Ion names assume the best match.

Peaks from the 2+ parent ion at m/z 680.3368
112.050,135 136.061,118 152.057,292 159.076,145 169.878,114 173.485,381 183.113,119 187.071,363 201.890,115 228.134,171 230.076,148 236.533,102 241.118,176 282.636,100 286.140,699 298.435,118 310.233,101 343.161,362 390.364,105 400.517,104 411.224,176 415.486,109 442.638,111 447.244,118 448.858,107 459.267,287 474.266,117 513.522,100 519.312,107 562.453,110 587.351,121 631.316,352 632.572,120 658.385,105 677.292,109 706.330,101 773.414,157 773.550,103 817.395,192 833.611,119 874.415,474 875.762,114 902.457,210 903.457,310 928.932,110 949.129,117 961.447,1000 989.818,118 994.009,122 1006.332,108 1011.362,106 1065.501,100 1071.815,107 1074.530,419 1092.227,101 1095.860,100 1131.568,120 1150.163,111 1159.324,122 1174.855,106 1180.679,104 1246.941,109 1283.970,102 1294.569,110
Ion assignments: 159.076 (a2), 187.071 (b2), 230.076 (int. GDG), 286.140 (b3), 459.267 (y4), 631.316 (y6), 817.395 (y7), 874.415 (y8), 961.447 (y9), 1074.530 (y10)
Proposed peptide: DAVISGWGDGNIR (confidence 99%)
Mods: none; Mass error: +0.9 ppm; Share of listed intensity explained: 36%; Cleavages seen: 7 of 12; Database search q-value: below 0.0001; Protein match: Uncharacterized protein (CHLRE_17g728650v5, A0A2K3CQT7)

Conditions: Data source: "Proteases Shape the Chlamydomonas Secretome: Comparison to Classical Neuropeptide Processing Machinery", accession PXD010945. The material is from Chlamydomonas reinhardtii. Soluble secretome of mating Chlamydomonas reinhardtii gametes (plus and minus mixed) was analysed to find proteases and cleaved extracellular matrix proteins such as pherophorins. Proteins were fractionated by SDS-PAGE gel slices and identified by LC-MS/MS. Runs are replicate secretome preparations without a comparison between conditions. Recorded for this sample: material: soluble secretome of mating gametes; extract: SDS-PAGE gel slice, tryptic digest. The proteins were cleaved with trypsin. MS used: Orbitrap Fusion.